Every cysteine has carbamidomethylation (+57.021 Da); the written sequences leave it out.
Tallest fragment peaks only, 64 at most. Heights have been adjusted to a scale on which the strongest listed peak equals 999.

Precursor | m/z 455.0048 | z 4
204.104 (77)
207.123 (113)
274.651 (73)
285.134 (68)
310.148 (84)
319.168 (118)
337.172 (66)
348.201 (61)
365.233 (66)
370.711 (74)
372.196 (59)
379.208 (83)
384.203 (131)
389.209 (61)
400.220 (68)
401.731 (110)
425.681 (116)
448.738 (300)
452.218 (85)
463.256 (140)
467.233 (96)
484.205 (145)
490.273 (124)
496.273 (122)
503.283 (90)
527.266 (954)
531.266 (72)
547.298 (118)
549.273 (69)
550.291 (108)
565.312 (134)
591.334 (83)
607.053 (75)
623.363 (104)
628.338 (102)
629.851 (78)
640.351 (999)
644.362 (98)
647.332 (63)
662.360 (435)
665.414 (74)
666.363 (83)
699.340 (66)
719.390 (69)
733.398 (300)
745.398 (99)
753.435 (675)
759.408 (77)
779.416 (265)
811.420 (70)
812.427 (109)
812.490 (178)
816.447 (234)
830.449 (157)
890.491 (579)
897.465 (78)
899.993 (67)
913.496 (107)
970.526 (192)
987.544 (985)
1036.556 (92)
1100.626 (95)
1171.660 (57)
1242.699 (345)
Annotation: TAH internal at 310.148; y3 at 319.168; LPH internal at 348.201; y4-H2O at 372.196; y5 at 527.266; PTAHAA internal at 549.273; y6 at 640.351; y7 at 753.435; b9-H2O at 812.427; y16-NH3++ at 816.447; b9 at 830.449; y8 at 890.491; y9-NH3 at 970.526; y9 at 987.544; y10 at 1100.626; y11 at 1171.660; y12 at 1242.699
Peptide candidates: {"PAPTAHAALPHLLHASGR": "99%"}
PTMs: none
Molecular formula: C81H129N27O21
Explained intensity: 52%
Bonds covered: 9 of 17
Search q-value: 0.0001
From protein: Fatty acid synthase (Fasn, P19096)
Protein positions: 412-429
Observed mass: 1815.990 Da
Residues whose order the peaks leave open: P1-H6, H14-A15, S16-R18

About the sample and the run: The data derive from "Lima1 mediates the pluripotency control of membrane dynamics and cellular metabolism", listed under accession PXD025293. The biological material was derived from Mus musculus. Experimental condition: treatment: proximity-dependent biotinylation of Lima1 interactors; extract: anti-biotin antibody enrichment of biotinylated peptides. Protease for the digest: trypsin. These spectra were measured on timsTOF Pro. Peaks come from MaxQuant's processed lists, in which most multiply charged fragments are given as 1+.